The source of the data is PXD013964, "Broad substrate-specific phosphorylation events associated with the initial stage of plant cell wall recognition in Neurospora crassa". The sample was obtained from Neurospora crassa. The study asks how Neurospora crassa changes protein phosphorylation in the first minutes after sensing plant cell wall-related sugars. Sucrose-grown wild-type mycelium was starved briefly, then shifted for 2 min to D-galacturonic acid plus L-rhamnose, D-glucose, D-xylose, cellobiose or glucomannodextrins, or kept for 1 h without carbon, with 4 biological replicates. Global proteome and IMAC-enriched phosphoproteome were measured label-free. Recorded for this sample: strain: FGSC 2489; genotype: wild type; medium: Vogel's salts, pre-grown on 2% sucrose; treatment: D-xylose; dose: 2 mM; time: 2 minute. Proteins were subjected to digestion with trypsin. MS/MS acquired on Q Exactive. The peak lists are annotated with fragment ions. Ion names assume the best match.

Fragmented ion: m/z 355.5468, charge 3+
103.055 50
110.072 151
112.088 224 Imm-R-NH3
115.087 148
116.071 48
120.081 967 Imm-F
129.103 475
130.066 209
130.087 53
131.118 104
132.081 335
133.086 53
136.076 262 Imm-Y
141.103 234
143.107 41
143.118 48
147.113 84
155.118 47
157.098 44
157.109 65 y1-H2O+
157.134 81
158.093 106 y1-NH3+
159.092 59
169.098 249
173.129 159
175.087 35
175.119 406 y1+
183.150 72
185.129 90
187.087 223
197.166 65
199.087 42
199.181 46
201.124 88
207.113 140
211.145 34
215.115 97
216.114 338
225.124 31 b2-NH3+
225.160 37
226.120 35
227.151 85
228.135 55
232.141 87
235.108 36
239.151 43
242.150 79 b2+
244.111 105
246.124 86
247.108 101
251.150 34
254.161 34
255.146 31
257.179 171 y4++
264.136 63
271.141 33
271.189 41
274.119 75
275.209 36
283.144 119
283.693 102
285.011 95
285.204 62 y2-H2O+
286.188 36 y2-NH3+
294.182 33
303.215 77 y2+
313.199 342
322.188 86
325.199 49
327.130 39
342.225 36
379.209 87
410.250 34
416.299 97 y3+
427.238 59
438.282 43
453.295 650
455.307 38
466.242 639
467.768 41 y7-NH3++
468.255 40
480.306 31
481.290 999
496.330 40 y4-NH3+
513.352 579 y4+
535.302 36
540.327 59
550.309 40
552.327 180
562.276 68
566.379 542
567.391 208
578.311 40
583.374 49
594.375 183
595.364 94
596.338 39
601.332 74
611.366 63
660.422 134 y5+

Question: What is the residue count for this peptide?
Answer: It contains 8 residues.

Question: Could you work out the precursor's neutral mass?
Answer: The expression (m/z − 1.00728) × 3 evaluates to 1063.619 Da.

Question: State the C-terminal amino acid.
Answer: Arginine (R)

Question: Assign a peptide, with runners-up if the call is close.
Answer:
- LQYFPLKR, probability 0.99